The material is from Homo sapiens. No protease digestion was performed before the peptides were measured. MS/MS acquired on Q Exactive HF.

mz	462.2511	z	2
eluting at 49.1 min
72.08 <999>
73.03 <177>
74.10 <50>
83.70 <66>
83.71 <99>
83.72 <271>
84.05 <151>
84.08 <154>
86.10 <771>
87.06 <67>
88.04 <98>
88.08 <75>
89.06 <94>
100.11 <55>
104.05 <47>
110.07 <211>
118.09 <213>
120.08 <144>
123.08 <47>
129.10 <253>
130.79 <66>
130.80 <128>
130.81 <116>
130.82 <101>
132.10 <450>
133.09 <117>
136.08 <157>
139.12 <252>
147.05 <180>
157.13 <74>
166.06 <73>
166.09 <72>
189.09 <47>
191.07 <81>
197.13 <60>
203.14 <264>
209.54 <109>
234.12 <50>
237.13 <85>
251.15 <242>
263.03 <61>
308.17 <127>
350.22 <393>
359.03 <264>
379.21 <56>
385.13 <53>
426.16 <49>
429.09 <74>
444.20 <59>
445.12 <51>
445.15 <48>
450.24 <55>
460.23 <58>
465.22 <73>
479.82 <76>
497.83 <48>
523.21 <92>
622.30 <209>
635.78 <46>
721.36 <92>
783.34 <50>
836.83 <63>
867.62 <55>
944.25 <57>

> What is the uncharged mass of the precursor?
Result 922.488 Da; calc: (m/z − 1.00728) × 2.

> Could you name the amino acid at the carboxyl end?
The residue is leucine or isoleucine (L/I).

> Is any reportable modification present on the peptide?
The answer is no.

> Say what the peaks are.
132.10 y1 +L
203.14 y2 +A
237.13 b2 +VH
308.17 b3 +A
379.21 b4 +A
450.24 b5 +A
622.30 b7 +DG
721.36 b8 +V
72.08 Imm-V
86.10 Imm-L/I
88.04 Imm-D
110.07 Imm-H

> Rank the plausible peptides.
  VHAAADGVAL, confident

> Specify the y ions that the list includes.
y1 and y2.

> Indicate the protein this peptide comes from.
Zinc transporter ZIP9 (SLC39A9, Q9NUM3), residues 154 to 163.